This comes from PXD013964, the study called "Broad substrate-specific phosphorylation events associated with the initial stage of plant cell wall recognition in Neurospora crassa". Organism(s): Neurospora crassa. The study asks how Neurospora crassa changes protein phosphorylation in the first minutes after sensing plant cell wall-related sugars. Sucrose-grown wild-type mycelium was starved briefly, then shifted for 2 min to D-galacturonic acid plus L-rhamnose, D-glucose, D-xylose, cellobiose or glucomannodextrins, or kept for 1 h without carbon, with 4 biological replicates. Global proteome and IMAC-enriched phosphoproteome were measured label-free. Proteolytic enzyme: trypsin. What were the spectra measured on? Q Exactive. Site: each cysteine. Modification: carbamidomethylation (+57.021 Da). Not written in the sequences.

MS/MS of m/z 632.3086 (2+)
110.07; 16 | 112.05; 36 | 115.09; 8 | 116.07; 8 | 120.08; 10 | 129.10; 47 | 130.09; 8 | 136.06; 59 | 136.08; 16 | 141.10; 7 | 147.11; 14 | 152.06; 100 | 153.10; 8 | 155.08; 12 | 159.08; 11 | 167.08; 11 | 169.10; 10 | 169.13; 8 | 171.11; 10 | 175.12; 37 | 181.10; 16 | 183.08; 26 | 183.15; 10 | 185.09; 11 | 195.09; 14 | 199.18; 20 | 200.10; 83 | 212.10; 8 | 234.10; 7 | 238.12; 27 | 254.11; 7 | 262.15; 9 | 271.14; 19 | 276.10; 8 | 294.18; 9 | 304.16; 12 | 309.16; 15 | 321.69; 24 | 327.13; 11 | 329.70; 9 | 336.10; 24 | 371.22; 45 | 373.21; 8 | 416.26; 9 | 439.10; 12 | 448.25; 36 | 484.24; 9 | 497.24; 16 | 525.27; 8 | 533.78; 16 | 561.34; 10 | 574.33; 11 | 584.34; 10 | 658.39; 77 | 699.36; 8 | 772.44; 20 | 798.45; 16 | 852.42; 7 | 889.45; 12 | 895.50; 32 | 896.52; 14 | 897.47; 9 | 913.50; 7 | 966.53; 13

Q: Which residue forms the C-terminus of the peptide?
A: Arginine (R).

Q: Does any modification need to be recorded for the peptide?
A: Yes. Modification(s): phosphorylation on T6.

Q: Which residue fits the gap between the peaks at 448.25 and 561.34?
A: The gap is 113.09, which matches leucine or isoleucine (L/I), residue mass 113.08.

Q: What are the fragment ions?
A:
y1 175.12
y2 262.15
y4 448.25
y5 561.34
y6 658.39
y6^2 329.70
y9^2 497.24
b2 200.10
b3 271.14
y7-H3PO4^2 371.22
y8-H3PO4 798.45
y9-H3PO4 895.50
y10-H3PO4 966.53
b2-NH3 183.08
b3-NH3 254.11
PGT(ph) internal 336.10

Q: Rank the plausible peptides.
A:
- AQAPGT(ph)PISVSR: 0.99